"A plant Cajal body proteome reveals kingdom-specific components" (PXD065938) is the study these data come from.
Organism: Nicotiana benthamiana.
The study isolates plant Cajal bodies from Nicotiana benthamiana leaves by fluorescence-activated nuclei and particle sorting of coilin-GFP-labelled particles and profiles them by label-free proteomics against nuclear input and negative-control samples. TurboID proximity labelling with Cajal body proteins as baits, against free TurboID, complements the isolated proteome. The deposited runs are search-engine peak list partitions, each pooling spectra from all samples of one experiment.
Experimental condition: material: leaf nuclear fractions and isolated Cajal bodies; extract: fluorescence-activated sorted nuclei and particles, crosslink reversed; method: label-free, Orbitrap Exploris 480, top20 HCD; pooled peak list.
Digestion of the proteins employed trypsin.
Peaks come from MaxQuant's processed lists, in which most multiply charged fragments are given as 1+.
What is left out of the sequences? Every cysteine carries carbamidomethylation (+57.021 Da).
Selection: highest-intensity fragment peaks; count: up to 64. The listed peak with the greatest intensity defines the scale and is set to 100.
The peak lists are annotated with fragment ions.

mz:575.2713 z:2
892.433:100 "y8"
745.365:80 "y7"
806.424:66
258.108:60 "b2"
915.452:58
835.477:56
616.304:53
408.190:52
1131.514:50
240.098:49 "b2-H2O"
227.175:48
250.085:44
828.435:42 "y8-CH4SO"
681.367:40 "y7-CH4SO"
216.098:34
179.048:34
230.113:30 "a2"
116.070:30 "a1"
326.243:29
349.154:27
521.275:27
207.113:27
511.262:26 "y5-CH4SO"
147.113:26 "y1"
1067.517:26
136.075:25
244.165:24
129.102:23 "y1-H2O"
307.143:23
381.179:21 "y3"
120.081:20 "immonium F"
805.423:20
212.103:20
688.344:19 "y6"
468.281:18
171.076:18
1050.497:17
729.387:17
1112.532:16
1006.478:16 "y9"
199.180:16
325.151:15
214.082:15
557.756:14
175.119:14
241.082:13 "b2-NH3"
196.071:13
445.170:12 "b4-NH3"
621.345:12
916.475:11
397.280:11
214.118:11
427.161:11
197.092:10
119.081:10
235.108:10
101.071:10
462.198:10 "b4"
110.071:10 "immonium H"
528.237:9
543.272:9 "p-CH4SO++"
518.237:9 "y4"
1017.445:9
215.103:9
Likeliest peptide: [+42.0106]-TNFGIGHSM[+15.9949]K
P(correct): 80%
Could also be: something unlisted (20%)
Precursor neutral mass: 1148.528 Da